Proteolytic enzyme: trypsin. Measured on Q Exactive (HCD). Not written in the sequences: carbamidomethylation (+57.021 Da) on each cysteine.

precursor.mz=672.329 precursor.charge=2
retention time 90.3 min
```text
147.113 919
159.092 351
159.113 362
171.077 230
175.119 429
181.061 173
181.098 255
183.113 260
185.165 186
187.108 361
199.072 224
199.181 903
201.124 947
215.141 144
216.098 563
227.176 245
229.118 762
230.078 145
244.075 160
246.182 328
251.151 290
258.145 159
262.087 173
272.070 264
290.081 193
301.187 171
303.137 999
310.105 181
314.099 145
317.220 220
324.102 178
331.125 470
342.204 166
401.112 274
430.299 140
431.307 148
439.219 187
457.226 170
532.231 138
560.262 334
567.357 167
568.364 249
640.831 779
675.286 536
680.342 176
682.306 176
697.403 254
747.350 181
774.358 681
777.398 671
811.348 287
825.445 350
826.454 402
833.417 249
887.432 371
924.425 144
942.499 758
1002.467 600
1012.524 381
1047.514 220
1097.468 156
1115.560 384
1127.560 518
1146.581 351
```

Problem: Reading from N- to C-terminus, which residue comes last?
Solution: Arginine, written R.

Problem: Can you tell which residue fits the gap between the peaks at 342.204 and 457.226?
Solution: Observed difference: 115.022. Matching residue: aspartate (D). Residue mass: 115.027.

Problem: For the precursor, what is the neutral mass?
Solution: In daltons, 1342.643, from (m/z − 1.00728) × 2.

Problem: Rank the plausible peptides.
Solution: EVLDLVDQCPR
Assignment confidence: 90%

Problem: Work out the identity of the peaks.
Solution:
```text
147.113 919 unknown
159.092 351 unknown
159.113 362 unknown
171.077 230 unknown
175.119 429 y1
181.061 173 unknown
181.098 255 unknown
183.113 260 unknown
185.165 186 unknown
187.108 361 unknown
199.072 224 unknown
199.181 903 unknown
201.124 947 a2
215.141 144 unknown
216.098 563 unknown
227.176 245 unknown
229.118 762 b2
230.078 145 unknown
244.075 160 unknown
246.182 328 unknown
251.151 290 unknown
258.145 159 unknown
262.087 173 unknown
272.070 264 unknown
290.081 193 unknown
301.187 171 unknown
303.137 999 unknown
310.105 181 unknown
314.099 145 unknown
317.220 220 unknown
324.102 178 unknown
331.125 470 unknown
342.204 166 b3
401.112 274 unknown
430.299 140 unknown
431.307 148 unknown
439.219 187 b4-H2O
457.226 170 b4
532.231 138 unknown
560.262 334 y4
567.357 167 unknown
568.364 249 unknown
640.831 779 unknown
675.286 536 y5
680.342 176 unknown
682.306 176 unknown
697.403 254 unknown
747.350 181 unknown
774.358 681 y6
777.398 671 unknown
811.348 287 unknown
825.445 350 unknown
826.454 402 unknown
833.417 249 unknown
887.432 371 y7
924.425 144 unknown
942.499 758 unknown
1002.467 600 y8
1012.524 381 unknown
1047.514 220 unknown
1097.468 156 unknown
1115.560 384 y9
1127.560 518 unknown
1146.581 351 unknown
```

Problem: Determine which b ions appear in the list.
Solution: b2, b3 and b4.

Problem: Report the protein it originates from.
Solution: UMP-CMP kinase 2, mitochondrial (Cmpk2, D3ZC63), residues 235 to 245.